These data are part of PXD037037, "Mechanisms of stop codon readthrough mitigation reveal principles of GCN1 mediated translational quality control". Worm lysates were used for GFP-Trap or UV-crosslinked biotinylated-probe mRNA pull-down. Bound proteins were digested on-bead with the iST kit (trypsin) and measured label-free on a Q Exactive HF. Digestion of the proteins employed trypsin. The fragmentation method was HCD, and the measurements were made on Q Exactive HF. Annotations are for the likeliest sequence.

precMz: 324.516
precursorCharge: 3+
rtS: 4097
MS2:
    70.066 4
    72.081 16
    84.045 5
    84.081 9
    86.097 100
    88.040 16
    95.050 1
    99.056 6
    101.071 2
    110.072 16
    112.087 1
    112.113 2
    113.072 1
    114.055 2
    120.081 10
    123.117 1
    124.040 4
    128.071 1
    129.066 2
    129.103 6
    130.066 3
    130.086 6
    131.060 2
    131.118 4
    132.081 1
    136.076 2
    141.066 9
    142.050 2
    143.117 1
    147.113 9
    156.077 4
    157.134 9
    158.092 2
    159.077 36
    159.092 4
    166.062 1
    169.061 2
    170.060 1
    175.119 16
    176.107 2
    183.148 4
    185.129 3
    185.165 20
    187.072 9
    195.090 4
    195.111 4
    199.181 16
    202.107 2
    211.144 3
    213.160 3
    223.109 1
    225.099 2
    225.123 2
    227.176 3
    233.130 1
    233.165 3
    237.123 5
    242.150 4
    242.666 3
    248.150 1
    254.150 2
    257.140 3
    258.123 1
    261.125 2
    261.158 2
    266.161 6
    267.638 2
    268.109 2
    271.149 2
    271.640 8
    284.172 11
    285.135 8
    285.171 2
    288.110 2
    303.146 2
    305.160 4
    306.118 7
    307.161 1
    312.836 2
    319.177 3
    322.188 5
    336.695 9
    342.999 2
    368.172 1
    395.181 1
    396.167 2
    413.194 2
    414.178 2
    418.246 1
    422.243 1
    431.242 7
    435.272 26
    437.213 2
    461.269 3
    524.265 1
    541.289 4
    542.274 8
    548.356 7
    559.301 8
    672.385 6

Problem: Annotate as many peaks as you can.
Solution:
147.113 → y1
284.172 → y2
431.242 → y3
559.301 → y4
672.385 → y5
336.695 → y5++
187.072 → b2
129.103 → y1-H2O
130.086 → y1-NH3
266.161 → y2-H2O
541.289 → y4-H2O
542.274 → y4-NH3
271.640 → y4-NH3++
169.061 → b2-H2O
88.040 → a1
159.077 → a2
157.134 → int AL-CO
185.129 → int AL
199.181 → int LL-CO
227.176 → int LL
242.150 → int LQ
257.140 → int FH-CO
285.135 → int FH
413.194 → int QFH
84.045 → imm Q-NH3
84.081 → imm K-NH3
86.097 → imm L/I
101.071 → imm Q
110.072 → imm H
120.081 → imm F

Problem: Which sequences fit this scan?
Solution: DALLQFHK, probability 0.99

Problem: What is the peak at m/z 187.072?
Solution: The annotation at m/z 187.072 is b2, which stands for the first 2 residues (DA), charge 1+.

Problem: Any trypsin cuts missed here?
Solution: No, none.

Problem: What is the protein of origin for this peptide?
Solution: Insulin-degrading enzyme (CELE_F44E7.4, O16249, Caenorhabditis elegans), residues 260 to 267 (shared; other genes: 1).

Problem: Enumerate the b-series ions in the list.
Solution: b2.